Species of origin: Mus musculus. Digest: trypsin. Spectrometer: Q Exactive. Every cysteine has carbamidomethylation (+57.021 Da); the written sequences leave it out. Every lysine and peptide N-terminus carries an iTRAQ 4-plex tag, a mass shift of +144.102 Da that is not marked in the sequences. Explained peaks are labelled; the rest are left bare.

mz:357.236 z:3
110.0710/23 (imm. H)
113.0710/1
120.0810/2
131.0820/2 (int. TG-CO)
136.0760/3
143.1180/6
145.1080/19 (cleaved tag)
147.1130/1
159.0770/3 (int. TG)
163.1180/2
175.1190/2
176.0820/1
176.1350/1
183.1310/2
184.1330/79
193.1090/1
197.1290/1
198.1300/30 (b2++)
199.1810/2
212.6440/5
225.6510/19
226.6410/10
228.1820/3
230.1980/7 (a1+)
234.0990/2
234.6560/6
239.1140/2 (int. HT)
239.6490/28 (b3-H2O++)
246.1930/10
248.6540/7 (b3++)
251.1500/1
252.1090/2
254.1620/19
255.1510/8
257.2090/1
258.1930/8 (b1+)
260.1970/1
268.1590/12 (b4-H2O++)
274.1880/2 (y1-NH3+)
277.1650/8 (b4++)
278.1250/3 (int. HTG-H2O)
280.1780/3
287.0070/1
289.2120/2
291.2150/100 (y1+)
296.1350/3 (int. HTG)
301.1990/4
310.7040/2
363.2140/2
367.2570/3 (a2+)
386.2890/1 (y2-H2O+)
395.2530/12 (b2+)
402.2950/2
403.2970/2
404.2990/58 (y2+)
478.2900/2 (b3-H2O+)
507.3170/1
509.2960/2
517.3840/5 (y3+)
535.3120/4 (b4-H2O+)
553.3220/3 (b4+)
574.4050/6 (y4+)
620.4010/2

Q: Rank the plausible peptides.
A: IHTGLLK
Confidence in the match: firm

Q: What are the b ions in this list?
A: b1, b2, b3 and b4.

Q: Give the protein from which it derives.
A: Pyridoxal-dependent decarboxylase domain-containing protein 1 (Pdxdc1, Q99K01), residues 544 to 550.

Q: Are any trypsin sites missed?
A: There are none.

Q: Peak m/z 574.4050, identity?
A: m/z: 574.4050 | Ion: y4+ | Description: the last 4 residues (GLLK), charge 1+